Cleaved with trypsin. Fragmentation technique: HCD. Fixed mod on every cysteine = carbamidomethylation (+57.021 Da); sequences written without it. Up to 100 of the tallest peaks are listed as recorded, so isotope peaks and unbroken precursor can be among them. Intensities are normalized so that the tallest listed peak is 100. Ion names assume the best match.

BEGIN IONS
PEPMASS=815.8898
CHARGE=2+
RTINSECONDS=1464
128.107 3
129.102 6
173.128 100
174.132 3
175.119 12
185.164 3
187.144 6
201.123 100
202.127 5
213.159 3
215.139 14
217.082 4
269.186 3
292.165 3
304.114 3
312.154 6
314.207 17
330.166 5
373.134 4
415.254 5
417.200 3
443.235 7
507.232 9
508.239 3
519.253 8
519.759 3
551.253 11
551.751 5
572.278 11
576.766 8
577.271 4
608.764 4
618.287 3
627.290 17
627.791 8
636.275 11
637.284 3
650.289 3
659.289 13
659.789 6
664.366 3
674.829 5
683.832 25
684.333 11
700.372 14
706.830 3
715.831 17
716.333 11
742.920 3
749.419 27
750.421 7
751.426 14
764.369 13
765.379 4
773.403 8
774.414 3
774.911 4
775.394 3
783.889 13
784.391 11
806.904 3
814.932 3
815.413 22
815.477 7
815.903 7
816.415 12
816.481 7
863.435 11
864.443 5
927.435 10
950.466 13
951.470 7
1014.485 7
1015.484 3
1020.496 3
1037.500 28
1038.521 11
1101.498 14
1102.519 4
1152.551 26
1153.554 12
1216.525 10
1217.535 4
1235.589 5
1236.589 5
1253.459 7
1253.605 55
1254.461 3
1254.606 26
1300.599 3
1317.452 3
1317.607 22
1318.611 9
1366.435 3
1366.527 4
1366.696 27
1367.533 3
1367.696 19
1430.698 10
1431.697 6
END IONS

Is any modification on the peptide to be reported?
Yes, modified as follows: oxidation on M13.

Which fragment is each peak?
{"175.119": "y1", "507.232": "y4", "636.275": "y5", "764.369": "y6", "927.435": "y7", "1101.498": "y9", "551.253": "y9 2+", "1216.525": "y10", "608.764": "y10 2+", "659.289": "y11 2+", "715.831": "y12 2+", "201.123": "b2", "314.207": "b3", "415.254": "b4", "443.235": "y4-CH4SO", "572.278": "y5-CH4SO", "700.372": "y6-CH4SO", "863.435": "y7-CH4SO", "950.466": "y8-CH4SO", "1037.500": "y9-CH4SO", "519.253": "y9-CH4SO 2+", "576.766": "y10-CH4SO 2+", "627.290": "y11-CH4SO 2+", "650.289": "y11-H2O 2+", "683.832": "y12-CH4SO 2+", "706.830": "y12-H2O 2+", "173.128": "a2", "783.889": "parent-CH4SO 2+", "185.164": "VI-CO internal", "187.144": "IT-CO internal", "213.159": "VI internal", "215.139": "IT internal", "217.082": "TD internal", "292.165": "YK internal", "304.114": "TDS internal", "312.154": "ITD-H2O internal", "330.166": "ITD internal", "417.200": "ITDS internal", "508.239": "SYKE internal", "174.132": "a2 isotope", "202.127": "b2 isotope", "519.759": "y9-CH4SO 2+ isotope", "551.751": "y9 2+ isotope", "577.271": "y10-CH4SO 2+ isotope", "627.791": "y11-CH4SO 2+ isotope", "637.284": "y5 isotope", "659.789": "y11 2+ isotope", "684.333": "y12-CH4SO 2+ isotope", "716.333": "y12 2+ isotope", "784.391": "parent-CH4SO 2+ isotope", "864.443": "y7-CH4SO isotope", "951.470": "y8-CH4SO isotope", "1217.535": "y10 isotope"}

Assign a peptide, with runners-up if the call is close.
TVITDSSYKENAM[Oxidation]R
Confidence: 99%
Runners-up: none close

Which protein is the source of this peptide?
UDP-glucuronosyltransferase 2A3 (UGT2A3, Q6UWM9), residues 429 to 442.

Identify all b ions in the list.
b2, b3 and b4.

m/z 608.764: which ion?
The annotation at m/z 608.764 is y10 2+, which stands for the last 10 residues (DSSYKENAMR), charge 2+.

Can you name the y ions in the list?
y1, y4, y5, y6, y7, y9, y10, y11 and y12.